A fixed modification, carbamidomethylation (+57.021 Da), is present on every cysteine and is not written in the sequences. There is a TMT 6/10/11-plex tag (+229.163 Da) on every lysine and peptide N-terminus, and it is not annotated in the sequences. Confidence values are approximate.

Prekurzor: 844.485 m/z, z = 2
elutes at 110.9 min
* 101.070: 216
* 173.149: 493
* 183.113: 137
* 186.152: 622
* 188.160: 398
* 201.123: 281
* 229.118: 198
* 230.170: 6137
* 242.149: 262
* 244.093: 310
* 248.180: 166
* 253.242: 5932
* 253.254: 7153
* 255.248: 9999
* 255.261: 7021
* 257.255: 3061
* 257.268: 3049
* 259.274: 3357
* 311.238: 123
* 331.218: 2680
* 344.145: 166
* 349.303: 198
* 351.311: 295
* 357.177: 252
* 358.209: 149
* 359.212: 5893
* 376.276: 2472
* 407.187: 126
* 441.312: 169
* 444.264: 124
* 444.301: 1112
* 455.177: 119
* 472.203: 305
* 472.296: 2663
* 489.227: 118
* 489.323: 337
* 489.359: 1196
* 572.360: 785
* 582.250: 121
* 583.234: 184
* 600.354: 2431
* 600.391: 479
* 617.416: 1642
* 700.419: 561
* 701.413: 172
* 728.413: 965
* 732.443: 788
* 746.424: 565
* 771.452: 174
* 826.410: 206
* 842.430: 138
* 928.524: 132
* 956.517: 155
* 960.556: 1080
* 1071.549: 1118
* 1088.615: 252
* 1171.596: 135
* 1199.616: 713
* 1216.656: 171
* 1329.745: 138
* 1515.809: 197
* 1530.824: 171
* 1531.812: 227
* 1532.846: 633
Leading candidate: EIQQN(+0.98)LDQIK
Est. probability: 0.98
Alternative assignments: -
Modifications: deamidation on N5
Chemical formula: C68[13C]8H128N16[15N]2O24
Explained intensity: 42%
Bonds covered: 8 of 9
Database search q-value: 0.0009
Source protein: Vitellogenin (MGAL_10B083961, A0A8B6F3S5)
Taxon: Mytilus galloprovincialis
Measured neutral mass: 1686.955 Da
Order not shown by the fragments: N5-L6
Matched peaks: 230.170 [cleaved tag]; 359.212 [b1]; 331.218 [a1]; 472.296 [b2]; 376.276 [y1]; 600.354 [b3]; 617.416 [y3]; 489.359 [y2]; 1071.549 [b7]; 444.301 [a2]; 960.556 [y6]; 728.413 [b4]; 732.443 [y4]; 572.360 [a3]; 1199.616 [b8]; 700.419 [a4]; 600.391 [y3-17]; 472.203 [internal QN(+0.98)LD]; 357.177 [internal QN(+0.98)L]; 1088.615 [y7]; 101.070 [imm(Q)]; 826.410 [b5-17]; 344.145 [internal N(+0.98)LD]; 956.517 [b6]; 1329.745 [y9]; 928.524 [a6]

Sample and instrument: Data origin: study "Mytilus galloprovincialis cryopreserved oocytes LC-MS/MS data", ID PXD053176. The biological material was derived from Mytilus galloprovincialis. Recorded for this sample: material: oocytes; multiplexed conditions: seawater control, DMSO 1.5 M, ethylene glycol 1.5 M, each cryoprotectant with flash freezing or monitored slow freezing; fraction: 3. The protein sample was treated with trypsin for digestion. Instrument | LTQ Orbitrap Elite.